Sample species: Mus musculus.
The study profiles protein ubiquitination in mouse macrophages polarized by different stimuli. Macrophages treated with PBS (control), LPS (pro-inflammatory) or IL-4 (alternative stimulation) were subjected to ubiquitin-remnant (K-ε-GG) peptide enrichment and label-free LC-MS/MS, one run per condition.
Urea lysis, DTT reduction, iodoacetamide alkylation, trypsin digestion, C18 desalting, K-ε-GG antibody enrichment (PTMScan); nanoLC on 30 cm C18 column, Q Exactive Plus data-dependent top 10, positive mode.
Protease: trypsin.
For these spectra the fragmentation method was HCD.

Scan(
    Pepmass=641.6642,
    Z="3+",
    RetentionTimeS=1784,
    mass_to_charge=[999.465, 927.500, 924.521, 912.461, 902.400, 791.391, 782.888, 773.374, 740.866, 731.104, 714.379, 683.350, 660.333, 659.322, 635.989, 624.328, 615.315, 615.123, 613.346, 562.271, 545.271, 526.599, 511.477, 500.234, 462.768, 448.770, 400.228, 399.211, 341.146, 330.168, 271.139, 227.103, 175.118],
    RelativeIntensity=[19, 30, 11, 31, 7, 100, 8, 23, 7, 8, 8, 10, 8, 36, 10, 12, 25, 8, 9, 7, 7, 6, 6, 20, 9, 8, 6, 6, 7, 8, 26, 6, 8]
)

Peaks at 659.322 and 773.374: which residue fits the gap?
A gap of 114.052 fits asparagine (N), residue mass 114.043.

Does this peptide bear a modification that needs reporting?
Yes, list a diglycine remnant of ubiquitin on K2.

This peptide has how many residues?
A total of 15 residues.

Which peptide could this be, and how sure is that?
VK[+114.0429]TDRPLPENPYHSR, confident

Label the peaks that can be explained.
y1 175.118 | y3 399.211 | y4 562.271 | y5 659.322 | y5++ 330.168 | y6 773.374 | y7 902.400 | y8 999.465 | y8++ 500.234 | y11++ 683.350 | y12++ 740.866 | y13++ 791.391 | y14++ 912.461 | b5 714.379 | b7 924.521 | b7++ 462.768 | y13-NH3++ 782.888 | b4-NH3++ 271.139 | b10-NH3++ 624.328 | precursor-NH3+++ 635.989 | int. PE 227.103 | int. PEN 341.146 | int. K[+114.0429]TDR 615.315

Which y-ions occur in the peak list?
y1, y3, y4, y5, y6, y7, y8, y11, y12, y13 and y14.